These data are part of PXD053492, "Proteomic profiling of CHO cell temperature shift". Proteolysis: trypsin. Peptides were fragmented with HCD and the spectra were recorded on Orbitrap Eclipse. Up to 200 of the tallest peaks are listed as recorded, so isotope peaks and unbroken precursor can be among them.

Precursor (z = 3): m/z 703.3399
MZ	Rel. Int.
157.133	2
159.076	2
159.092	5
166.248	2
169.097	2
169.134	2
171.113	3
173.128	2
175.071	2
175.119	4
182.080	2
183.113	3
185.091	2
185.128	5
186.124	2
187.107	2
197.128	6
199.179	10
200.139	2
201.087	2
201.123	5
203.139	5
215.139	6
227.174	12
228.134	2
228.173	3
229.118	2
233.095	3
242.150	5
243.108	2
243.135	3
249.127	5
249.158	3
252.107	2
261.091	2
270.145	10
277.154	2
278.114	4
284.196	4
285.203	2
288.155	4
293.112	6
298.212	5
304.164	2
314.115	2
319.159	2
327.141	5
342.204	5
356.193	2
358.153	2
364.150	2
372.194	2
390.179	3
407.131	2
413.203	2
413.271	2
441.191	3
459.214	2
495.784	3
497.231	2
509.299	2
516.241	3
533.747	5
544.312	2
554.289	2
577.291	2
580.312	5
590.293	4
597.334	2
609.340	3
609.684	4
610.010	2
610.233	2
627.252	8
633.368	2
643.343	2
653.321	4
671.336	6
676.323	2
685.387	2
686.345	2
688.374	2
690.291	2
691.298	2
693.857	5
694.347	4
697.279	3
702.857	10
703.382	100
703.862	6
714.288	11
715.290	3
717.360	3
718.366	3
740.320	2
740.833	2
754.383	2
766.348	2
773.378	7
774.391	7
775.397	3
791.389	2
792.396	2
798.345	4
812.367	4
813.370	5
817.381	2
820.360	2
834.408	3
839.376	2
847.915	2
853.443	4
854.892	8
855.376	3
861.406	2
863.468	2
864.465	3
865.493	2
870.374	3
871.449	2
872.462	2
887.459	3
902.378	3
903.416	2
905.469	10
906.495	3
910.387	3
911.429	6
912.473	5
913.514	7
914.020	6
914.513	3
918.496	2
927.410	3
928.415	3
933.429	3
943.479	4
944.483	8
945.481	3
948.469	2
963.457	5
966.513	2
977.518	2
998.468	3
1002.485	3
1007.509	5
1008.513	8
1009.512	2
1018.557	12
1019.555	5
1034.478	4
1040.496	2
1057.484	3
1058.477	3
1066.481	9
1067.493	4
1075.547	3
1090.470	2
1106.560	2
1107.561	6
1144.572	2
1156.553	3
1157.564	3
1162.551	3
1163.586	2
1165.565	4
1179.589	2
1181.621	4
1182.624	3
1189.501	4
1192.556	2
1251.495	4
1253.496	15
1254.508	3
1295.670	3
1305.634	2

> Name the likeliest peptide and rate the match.
LDTLHPDLIYNVSWNHNG 0.95

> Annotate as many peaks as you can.
Imm-W 159.092 | a2 201.123 | b2 229.118 | y3 327.141 | internal-DLI 342.204 | y4 441.191 | b5 580.312 | y5-17 610.233 | y5 627.252 | y6-17 697.279 | y6 714.288 | y6 M+1 715.290 | b7-18 774.391 | b7-18 M+1 775.397 | b7 792.396 | y7 813.370 | b8-18 887.459 | b8 905.469 | y8-17 910.387 | y8 927.410 | y8 M+1 928.415 | b9 1018.557 | b9 M+1 1019.555 | y9 1090.470 | b10-18 1163.586 | b10 1181.621 | b10 M+1 1182.624 | b11 1295.670

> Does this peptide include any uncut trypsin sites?
No missed cleavages.